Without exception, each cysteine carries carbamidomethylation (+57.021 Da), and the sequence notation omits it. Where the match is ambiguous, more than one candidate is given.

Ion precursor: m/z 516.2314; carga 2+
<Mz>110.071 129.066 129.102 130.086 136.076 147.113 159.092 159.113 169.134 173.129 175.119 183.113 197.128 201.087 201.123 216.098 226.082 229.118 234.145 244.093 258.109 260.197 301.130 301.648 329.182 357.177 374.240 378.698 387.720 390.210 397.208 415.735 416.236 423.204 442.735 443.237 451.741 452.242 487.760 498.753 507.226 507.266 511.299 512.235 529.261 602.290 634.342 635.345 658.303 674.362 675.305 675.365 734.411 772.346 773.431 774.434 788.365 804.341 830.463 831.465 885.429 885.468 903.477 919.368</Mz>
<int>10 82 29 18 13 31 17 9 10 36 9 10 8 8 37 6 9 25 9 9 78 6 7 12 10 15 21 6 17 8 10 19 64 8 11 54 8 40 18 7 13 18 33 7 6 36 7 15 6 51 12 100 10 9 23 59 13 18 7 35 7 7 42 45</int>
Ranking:
* QDWPDTNR: 90%
PTMs: none
Mass error: +1.4 ppm
Backbone bonds with an ion: 4 of 7
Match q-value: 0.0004
Neutral mass: 1030.448 Da
Residues whose order the peaks leave open: Q1-D2, P4-D5, T6-N7
Peak annotations:
175.119 → y1
390.210 → y3
602.290 → y5
301.648 → y5^2
788.365 → y6
244.093 → b2
226.082 → b2-18
216.098 → a2
507.226 → prec-18^2
159.092 → imm(W)

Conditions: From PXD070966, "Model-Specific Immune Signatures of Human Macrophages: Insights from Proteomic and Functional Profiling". Derived from Homo sapiens. The sample: material: PBMC-derived macrophages; treatment: untreated; time: 48 h; medium: RPMI-1640 with 5% human serum and M-CSF. Digestion of the proteins employed trypsin. The fragmentation method was HCD, and the measurements were made on Orbitrap Exploris 480.